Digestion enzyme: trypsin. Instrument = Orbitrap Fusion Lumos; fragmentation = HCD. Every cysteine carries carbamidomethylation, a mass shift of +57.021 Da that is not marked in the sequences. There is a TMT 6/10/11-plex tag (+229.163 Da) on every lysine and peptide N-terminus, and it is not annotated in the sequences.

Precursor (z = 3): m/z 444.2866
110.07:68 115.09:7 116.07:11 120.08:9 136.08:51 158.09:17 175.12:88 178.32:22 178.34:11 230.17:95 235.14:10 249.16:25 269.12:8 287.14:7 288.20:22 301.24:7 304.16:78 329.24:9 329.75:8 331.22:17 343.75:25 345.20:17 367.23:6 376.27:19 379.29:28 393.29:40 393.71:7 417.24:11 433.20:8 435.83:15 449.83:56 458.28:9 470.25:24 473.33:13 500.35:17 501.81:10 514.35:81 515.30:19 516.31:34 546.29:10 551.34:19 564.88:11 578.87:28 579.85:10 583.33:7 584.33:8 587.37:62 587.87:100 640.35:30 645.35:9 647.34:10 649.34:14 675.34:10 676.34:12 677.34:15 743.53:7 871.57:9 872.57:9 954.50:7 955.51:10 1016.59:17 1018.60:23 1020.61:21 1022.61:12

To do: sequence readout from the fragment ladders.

The precursor has m/z 444.2866 and charge 3+, which gives a neutral mass of 1329.838 Da.

y ladder, starting at 19.018 for water plus a proton, read from the C-terminus:
y1 175.12: +156.10 = R
y2 304.16: +129.04 = E
y3 433.20: +129.04 = E
y4 546.29: +113.09 = L/I
y5 645.35: +99.06 = V
Last y -> MH+ (whole peptide): 685.50 = a gap (could be K(+229.16) + V, after taking off the terminal +229.16, in either order)

Partial sequence: (685.50 Da)VLEER. L stands for leucine or isoleucine, which have the same mass.

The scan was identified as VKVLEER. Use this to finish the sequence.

685.50 = (+229.16)-VK(+229.16) (calculated 685.489)
Calculated mass 1329.839 Da; observed 1329.838 Da.

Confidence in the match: high, 99%
Annotation:
* 158.09 = y1-NH3
* 175.12 = y1
* 230.17 = whole tag
* 287.14 = y2-NH3
* 301.24 = a1
* 304.16 = y2
* 329.24 = b1
* 343.75 = b2(2+)
* 393.29 = b3(2+)
* 433.20 = y3
* 449.83 = b4(2+)
* 501.81 = y6(2+)
* 514.35 = b5(2+)
* 546.29 = y4
* 578.87 = b6(2+)
* 645.35 = y5